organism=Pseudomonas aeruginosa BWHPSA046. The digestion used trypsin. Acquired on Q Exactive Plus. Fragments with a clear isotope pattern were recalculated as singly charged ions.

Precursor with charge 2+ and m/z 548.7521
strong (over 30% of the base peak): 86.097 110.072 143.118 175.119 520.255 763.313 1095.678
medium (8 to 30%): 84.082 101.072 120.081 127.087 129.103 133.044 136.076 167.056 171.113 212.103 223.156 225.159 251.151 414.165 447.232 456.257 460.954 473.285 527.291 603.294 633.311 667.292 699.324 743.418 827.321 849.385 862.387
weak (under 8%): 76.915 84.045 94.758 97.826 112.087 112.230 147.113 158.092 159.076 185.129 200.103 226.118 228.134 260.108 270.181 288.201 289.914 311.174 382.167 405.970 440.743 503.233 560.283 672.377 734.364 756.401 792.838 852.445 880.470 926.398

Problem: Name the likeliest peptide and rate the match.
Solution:
  GLVC(cam)M(ox)PM(ox)TR (firm)

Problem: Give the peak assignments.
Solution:
* 86.097 = L/I immonium
* 112.087 = R-NH3 immonium
* 133.044 = C(cam) immonium
* 143.118 = a2+
* 158.092 = y1-NH3+
* 171.113 = b2+
* 175.119 = y1+
* 270.181 = b3+
* 382.167 = y6-CH4SO++
* 414.165 = y6++
* 456.257 = y4-CH4SO+
* 503.233 = y4-NH3+
* 520.255 = y4+
* 603.294 = y5-CH4SO+
* 667.292 = y5+
* 827.321 = y6+
* 862.387 = y7-CH4SO+
* 926.398 = y7+

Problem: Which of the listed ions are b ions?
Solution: b2 and b3.

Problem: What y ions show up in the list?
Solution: y1, y4, y5, y6 and y7.

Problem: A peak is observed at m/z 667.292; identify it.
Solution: Peak at m/z 667.292, assigned y5+: the last 5 residues (MPMTR), charge 1+.

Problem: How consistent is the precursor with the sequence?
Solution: The calculated m/z comes out at 548.7510, for an error of +1.9 ppm.